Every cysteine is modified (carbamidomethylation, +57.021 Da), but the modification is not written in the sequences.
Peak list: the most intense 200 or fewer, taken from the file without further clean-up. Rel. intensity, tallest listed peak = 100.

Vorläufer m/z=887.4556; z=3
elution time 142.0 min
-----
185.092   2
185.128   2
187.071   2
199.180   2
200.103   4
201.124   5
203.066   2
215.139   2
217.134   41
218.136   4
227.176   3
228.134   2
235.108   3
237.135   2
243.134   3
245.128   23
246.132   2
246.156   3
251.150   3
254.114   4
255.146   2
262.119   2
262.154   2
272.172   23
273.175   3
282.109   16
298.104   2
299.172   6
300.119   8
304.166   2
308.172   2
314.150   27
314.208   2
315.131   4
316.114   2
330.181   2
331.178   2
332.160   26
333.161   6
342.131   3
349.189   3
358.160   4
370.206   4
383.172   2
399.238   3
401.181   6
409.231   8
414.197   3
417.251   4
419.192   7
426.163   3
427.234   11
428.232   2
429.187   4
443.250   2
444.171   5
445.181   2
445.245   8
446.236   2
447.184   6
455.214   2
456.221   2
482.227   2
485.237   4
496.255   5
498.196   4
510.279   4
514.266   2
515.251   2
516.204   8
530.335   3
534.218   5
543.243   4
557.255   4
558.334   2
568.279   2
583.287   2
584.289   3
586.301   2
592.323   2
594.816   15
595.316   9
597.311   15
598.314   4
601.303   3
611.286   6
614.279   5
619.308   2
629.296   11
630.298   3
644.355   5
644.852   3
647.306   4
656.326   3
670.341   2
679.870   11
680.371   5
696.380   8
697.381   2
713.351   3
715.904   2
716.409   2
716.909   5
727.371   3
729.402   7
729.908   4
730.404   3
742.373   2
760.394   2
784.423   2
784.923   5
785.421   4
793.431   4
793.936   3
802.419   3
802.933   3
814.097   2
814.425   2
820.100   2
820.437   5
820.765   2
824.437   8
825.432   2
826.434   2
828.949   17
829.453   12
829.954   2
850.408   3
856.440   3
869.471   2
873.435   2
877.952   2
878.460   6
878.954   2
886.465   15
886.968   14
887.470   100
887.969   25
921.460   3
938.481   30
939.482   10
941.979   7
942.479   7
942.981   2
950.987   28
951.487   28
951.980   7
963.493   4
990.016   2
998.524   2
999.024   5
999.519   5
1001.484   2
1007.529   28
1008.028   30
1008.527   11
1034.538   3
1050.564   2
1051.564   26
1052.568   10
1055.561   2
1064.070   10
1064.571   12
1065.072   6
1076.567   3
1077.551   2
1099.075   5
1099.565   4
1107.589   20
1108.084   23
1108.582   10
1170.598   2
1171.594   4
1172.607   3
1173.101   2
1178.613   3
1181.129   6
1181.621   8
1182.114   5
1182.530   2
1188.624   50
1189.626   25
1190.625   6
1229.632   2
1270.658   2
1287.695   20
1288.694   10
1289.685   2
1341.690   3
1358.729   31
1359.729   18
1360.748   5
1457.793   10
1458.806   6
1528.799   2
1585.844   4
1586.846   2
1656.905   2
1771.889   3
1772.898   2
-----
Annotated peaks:
* 272.172 = y2 +PR
* 409.231 = y3 +H
* 510.279 = y4 +T
* 597.311 = y5 +S
* 696.380 = y6 +V
* 824.437 = y7 +Q
* 938.481 = y8 +N
* 1051.564 = y9 +L
* 1188.624 = y10 +H
* 594.816 = y10^2
* 1287.695 = y11 +V
* 644.355 = y11^2
* 1358.729 = y12 +A
* 679.870 = y12^2
* 1457.793 = y13 +V
* 729.402 = y13^2
* 1585.844 = y14 +Q
* 793.431 = y14^2
* 1656.905 = y15 +A
* 828.949 = y15^2
* 950.987 = y17^2 +ED
* 1007.529 = y18^2 +L
* 1064.070 = y19^2 +L
* 1107.589 = y20^2 +S
* 1181.129 = y21^2 +F
* 820.100 = y22^3 +P
* 203.066 = b2 +DS
* 300.119 = b3 +P
* 447.184 = b4 +F
* 534.218 = b5 +S
* 647.306 = b6 +L
* 760.394 = b7 +L
* 255.146 = y2-NH3
* 921.460 = y8-NH3
* 1034.538 = y9-NH3
* 1171.594 = y10-NH3
* 586.301 = y10-NH3^2
* 1270.658 = y11-NH3
* 784.423 = y14-H2O^2
* 784.923 = y14-NH3^2
* 820.437 = y15-NH3^2
* 877.952 = y16-NH3^2
* 941.979 = y17-H2O^2
* 998.524 = y18-H2O^2
* 1055.561 = y19-NH3^2
* 1099.075 = y20-NH3^2
* 282.109 = b3-H2O
* 516.204 = b5-H2O
* 629.296 = b6-H2O
* 742.373 = b7-H2O
* 419.192 = a4
* 619.308 = a6
* 185.092 = SP internal
* 187.071 = DA internal
* 199.180 = LL-CO internal
* 200.103 = AQ internal
* 201.124 = SL internal
* 215.139 = LE-CO internal
* 217.134 = PF-CO internal
* 227.176 = LL internal
* 228.134 = QV internal
* 235.108 = FS internal
* 237.135 = VH internal
* 243.134 = LE internal
* 245.128 = PF internal
* 251.150 = HL internal
* 298.104 = EDA-H2O internal
* 299.172 = AQV internal
* 308.172 = AVH internal
* 314.150 = SPF-H2O internal
* 314.208 = SLL internal
* 315.131 = DAQ internal
* 316.114 = EDA internal
* 332.160 = SPF internal
* 358.160 = LED internal
* 370.206 = AQVA internal
* 414.197 = DAQV internal
* 443.250 = SLLE internal
* 444.171 = EDAQ internal
* 445.245 = PFSL internal
* 218.136 = PF-CO internal iso1
* 246.132 = PF internal iso1
* 273.175 = y2 iso1
* 333.161 = SPF internal iso1
* 595.316 = y10^2 iso1
* 598.314 = y5 iso1
* 630.298 = b6-H2O iso1
* 644.852 = y11^2 iso1
* 680.371 = y12^2 iso1
* 697.381 = y6 iso1
* 729.908 = y13^2 iso1
* 730.404 = y13^2 iso2
* 785.421 = y14-NH3^2 iso1
* 793.936 = y14^2 iso1
* 829.453 = y15^2 iso1
* 829.954 = y15^2 iso2
* 939.482 = y8 iso1
* 942.479 = y17-H2O^2 iso1
* 942.981 = y17-H2O^2 iso2
* 951.487 = y17^2 iso1
* 951.980 = y17^2 iso2
* 1008.028 = y18^2 iso1
* 1008.527 = y18^2 iso2
* 1052.568 = y9 iso1
* 1064.571 = y19^2 iso1
* 1065.072 = y19^2 iso2
* 1108.084 = y20^2 iso1
* 1108.582 = y20^2 iso2
* 1172.607 = y10-NH3 iso1
* 1181.621 = y21^2 iso1
* 1182.114 = y21^2 iso2
* 1189.626 = y10 iso1
* 1190.625 = y10 iso2
* 1288.694 = y11 iso1
* 1359.729 = y12 iso1
* 1458.806 = y13 iso1
* 1586.846 = y14 iso1
Suggested sequence: DSPFSLLEDAQVAVHLNQVSTHPR (confidence 0.99)
Modified residues: none
Elemental formula: C116H182N34O38
Monoisotopic mass: 2659.3354 Da
Cleavages seen: 20 of 23
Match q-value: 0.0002
Protein match: Proteasome subunit alpha type-1 (pas-6, O44156)
Taxon: Caenorhabditis elegans
Order not fixed by the main ion series: D1-S2, E8-D9, P23-R24

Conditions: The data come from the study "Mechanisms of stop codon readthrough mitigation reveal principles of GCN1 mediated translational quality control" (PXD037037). The study covers Caenorhabditis elegans and Homo sapiens. Proteins were proteolysed with trypsin. Instrument: Q Exactive HF, HCD.